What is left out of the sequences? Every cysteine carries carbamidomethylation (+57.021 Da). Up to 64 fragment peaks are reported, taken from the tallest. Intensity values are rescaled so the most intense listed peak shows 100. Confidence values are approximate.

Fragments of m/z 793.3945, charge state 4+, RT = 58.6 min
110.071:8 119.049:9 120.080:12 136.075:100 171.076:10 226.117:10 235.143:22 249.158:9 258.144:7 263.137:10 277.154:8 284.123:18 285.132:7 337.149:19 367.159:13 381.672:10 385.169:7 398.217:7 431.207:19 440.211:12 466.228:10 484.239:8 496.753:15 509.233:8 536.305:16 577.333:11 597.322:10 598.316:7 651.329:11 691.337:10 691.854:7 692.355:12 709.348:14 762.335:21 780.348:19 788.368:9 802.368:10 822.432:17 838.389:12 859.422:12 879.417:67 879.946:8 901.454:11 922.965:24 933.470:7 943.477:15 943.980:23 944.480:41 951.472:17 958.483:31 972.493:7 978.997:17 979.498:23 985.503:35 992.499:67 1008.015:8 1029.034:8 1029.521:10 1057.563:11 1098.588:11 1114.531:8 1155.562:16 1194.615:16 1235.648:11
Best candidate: [Acetyl]-EPQPGETVIYVAGAFDLFHIGHVDFLEK
Confidence: 0.90
PTMs: acetylation on the N-terminus
Theoretical neutral mass: 3169.5761 Da
Error: -8.6 ppm
Matched intensity: 33%
From protein: Ethanolamine-phosphate cytidylyltransferase (PCYT2, Q99447)
Location: 208-235
Species: Homo sapiens
Measured neutral mass: 3169.549 Da
Residues whose order the peaks leave open: E1-Y10, G13-F18, G21-V23, F25-K28
Annotation: H immonium (110.071) | F immonium (120.080) | Y immonium (136.075) | y2-H2O (258.144) | internal-PGE (284.123) | internal-PGET (385.169) | internal-LFH (398.217) | internal-PGETV (484.239) | internal-PQPGE (509.233) | y4 (536.305) | internal-PGETVI (597.322) | y5 (651.329) | y16++ (922.965) | y8 (944.480) | y17++ (958.483) | y18++ (1008.015) | y9 (1057.563) | y10 (1194.615)

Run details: The sample under study is from Homo sapiens. Protease used: trypsin. Precursor fragmentation: HCD.